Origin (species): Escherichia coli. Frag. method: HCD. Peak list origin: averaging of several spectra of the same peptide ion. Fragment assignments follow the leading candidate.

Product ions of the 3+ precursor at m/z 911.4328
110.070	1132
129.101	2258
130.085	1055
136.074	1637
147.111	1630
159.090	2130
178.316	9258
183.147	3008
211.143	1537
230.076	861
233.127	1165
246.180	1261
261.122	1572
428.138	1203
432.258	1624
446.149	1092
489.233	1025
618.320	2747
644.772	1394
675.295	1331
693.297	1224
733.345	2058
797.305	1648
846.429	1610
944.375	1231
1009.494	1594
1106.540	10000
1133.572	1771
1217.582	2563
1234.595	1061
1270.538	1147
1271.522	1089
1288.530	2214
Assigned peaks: imm(H) 110.070, y1-H2O 129.101, y1-NH3 130.085, imm(Y) 136.074, y1 147.111, imm(W) 159.090, PI-CO internal 183.147, PI internal 211.143, b2 230.076, PY-CO internal 233.127, y2 246.180, PY internal 261.122, b4-H2O 428.138, y3 432.258, b4 446.149, PYID internal 489.233, y5 618.320, b11²⁺ 644.772, PYIDGE internal 675.295, b12²⁺ 693.297, y6 733.345, b7 797.305, y7 846.429, b8 944.375, y8 1009.494, y9 1106.540, y10-NH3 1217.582, y10 1234.595, b11-H2O 1270.538, b11-NH3 1271.522, b11 1288.530
Proposed peptides:
1) N[+0.9840]NDTVHDFTKDPIQPYIDGEWVK - 65%
2) NN[+0.9840]DTVHDFTKDPIQPYIDGEWVK - 35%
The fragments leave the site open.
Protein match: Cytosol non-specific dipeptidase (pepD, P15288); Residues: 84-106; Protein's organism: Escherichia coli